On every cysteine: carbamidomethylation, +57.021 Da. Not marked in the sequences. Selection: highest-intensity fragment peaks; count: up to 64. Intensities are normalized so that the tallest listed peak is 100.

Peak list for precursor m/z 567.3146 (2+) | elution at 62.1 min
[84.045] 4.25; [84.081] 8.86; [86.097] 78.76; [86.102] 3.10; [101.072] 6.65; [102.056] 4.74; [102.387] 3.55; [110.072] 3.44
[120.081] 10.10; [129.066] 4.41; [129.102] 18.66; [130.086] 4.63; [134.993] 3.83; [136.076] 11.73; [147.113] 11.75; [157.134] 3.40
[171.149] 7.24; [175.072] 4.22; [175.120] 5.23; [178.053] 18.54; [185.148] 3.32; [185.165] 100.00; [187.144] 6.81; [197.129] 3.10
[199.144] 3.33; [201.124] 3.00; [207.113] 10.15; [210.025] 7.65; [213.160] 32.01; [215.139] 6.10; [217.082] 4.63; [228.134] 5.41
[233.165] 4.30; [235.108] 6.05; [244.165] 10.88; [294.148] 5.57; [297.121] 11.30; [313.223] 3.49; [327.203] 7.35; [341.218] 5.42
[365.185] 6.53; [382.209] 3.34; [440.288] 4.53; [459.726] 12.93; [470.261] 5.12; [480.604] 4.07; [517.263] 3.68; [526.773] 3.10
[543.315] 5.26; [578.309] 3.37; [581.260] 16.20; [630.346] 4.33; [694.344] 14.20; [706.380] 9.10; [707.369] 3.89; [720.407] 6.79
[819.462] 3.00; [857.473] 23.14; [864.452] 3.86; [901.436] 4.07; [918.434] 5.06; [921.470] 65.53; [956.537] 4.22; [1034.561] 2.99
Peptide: VIGGLISEAM[Oxidation]K - very high, 99%
PTMs: oxidation on M10
Theoretical neutral mass: 1132.6162 Da
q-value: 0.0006
From protein: Heat shock protein 60 (WBGene00115030, A0A8R1YK42)
Taxon: Pristionchus pacificus
Observed mass: 1132.615 Da
Residues whose order the peaks leave open: S7-E8
What each peak is: 147.11: y1 | 294.15: y2 | 365.19: y3 | 581.26: y5 | 694.34: y6 | 864.45: y8 | 921.47: y9 | 1034.56: y10 | 213.16: b2 | 327.20: b4 | 440.29: b5 | 129.10: y1-H2O | 130.09: y1-NH3 | 517.26: y5-CH4SO | 630.35: y6-CH4SO | 857.47: y9-CH4SO | 185.17: a2 | 201.12: int. IS | 217.08: int. SE | 228.13: int. IGG | 341.22: int. IGGL | 84.05: immonium E-H2O | 84.08: immonium K-NH3 | 86.10: immonium L/I | 102.06: immonium E

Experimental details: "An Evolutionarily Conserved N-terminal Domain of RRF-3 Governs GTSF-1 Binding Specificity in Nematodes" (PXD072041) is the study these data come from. The study's record names Caenorhabditis briggsae and Pristionchus pacificus. Sample details: material: whole animals (gravid adults); genotype: wild type; treatment: IgG control (rabbit IgG); time: adult; extract: immunoprecipitation. The sample was digested using trypsin. Instrument used: Q Exactive Plus. Fragmentation used: HCD.